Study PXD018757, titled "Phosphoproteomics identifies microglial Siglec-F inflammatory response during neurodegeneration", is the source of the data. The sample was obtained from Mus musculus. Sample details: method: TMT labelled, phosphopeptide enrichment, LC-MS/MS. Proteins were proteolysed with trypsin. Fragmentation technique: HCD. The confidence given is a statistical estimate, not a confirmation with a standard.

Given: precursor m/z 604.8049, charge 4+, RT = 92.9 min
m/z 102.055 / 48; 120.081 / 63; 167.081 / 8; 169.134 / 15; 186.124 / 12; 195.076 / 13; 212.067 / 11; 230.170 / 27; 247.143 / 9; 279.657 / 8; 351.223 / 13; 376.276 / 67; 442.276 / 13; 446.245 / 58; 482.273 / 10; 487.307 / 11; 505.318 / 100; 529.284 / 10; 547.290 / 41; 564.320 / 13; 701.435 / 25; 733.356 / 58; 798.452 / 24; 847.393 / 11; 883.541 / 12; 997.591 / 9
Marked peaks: y1 +K(tmt) at 376.276 | y2 +E at 505.318 | y4 +PV at 701.435 | y4^2 at 351.223 | b2 +(tmt)-TD at 446.245 | b3 +T at 547.290 | b5 +GE at 733.356 | b6 +N at 847.393 | y2-18 at 487.307 | y6-98 at 883.541 | y6-98^2 at 442.276 | y7-98 at 997.591 | b3-18 at 529.284 | internal-VF at 247.143 | E immonium at 102.055 | F immonium at 120.081 | whole tag at 230.170
Candidate sequences:
  (tmt)-TDTGENNNVFNLS(ph)PVEK(tmt), 90%
Modified residues: a TMT 6/10/11-plex tag on the N-terminus, phosphorylation on S13 and a TMT 6/10/11-plex tag on K17
Share of listed intensity explained: 84%
Backbone bonds with an ion: 7 of 16
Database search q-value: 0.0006
Organism: Mus musculus
Residues the ladder does not order: T1-D2, G4-E5, N7-S13, P14-V15